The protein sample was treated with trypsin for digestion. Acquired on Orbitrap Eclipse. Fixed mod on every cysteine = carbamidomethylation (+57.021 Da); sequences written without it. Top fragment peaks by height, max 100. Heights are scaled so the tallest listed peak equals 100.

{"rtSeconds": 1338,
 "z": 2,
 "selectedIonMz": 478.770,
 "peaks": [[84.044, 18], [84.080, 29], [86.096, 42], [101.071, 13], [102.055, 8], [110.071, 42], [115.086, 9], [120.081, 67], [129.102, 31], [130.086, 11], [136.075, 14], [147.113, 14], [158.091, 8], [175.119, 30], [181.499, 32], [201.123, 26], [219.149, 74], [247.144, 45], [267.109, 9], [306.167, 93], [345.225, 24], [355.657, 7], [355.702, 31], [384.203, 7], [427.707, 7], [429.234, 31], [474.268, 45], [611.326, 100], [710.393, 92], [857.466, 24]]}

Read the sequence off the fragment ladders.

Precursor m/z 478.770, charge 2+, neutral mass 955.525 Da.

We read the y series from the C-terminus, starting from water plus a proton (19.018):
y1 175.119: +156.101 = R
y3 345.225: +170.106 = maybe A + V, or G + L/I; order not shown
y4 474.268: +129.043 = E
y5 611.326: +137.058 = H
y6 710.393: +99.067 = V
y7 857.466: +147.073 = F
Step from the final y ion to the whole peptide (MH+): 99.07 = V

Result: VFVHE[gap 170.106]R, incomplete where a mass is shown.

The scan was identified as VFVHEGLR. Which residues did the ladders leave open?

GL weighs 170.106, for the gap of 170.106.
The peptide's calculated mass is 955.524 Da.

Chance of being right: 99%
Marked peaks: {"84.044": "immonium E-H2O", "86.096": "immonium L/I", "102.055": "immonium E", "110.071": "immonium H", "120.081": "immonium F", "158.091": "y(1)-NH3", "175.119": "y(1)", "219.149": "a(2)", "247.144": "b(2)", "267.109": "int(HE)", "306.167": "y(5)^2", "345.225": "y(3)", "355.702": "y(6)^2", "384.203": "int(FVH)", "429.234": "y(7)^2", "474.268": "y(4)", "611.326": "y(5)", "710.393": "y(6)", "857.466": "y(7)"}